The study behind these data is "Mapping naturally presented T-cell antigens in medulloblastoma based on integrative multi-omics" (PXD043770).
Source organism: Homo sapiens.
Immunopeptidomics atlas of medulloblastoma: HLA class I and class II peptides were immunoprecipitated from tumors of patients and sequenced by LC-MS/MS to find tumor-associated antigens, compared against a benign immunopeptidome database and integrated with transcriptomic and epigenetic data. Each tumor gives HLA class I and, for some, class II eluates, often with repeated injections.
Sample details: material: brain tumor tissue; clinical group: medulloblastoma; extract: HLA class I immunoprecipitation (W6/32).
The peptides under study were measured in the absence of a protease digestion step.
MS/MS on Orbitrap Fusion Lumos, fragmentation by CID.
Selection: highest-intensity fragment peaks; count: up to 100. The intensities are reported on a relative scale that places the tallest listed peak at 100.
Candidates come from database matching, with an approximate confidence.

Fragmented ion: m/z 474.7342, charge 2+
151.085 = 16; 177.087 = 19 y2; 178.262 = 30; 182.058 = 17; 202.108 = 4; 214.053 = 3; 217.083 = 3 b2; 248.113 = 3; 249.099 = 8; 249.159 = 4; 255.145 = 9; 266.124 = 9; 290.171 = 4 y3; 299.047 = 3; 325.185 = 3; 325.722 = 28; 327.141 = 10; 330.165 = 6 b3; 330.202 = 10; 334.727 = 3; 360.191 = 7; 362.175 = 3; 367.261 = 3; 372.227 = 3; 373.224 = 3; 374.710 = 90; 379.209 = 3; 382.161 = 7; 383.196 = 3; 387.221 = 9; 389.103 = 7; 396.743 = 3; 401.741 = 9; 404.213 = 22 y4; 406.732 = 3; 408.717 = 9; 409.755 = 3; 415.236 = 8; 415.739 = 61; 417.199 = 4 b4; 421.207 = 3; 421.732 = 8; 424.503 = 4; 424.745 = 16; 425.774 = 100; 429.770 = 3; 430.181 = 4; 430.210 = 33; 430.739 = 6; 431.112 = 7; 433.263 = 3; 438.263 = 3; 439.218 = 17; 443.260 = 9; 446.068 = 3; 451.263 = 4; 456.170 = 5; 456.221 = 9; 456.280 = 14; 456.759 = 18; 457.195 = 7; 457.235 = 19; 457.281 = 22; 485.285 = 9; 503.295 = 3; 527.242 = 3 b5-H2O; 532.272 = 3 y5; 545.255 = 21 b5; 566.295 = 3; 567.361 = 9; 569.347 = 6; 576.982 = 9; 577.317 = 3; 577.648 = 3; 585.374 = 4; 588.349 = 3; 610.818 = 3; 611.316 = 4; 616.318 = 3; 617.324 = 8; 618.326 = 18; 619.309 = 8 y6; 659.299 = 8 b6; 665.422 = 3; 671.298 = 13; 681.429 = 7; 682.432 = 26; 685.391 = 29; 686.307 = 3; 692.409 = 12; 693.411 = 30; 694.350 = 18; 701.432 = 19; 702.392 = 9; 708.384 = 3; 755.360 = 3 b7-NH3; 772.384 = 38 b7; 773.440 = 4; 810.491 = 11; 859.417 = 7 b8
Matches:
- SELSQNISA | good
PTMs: none
Formula: C38H65N11O17
Theoretical neutral mass: 947.4560 Da
Share of listed intensity explained: 13%
Protein match: WD repeat-containing protein 11 (WDR11, Q9BZH6)
Protein positions: 667-675
Protein's organism: Homo sapiens
Residues whose order the peaks leave open: S1-E2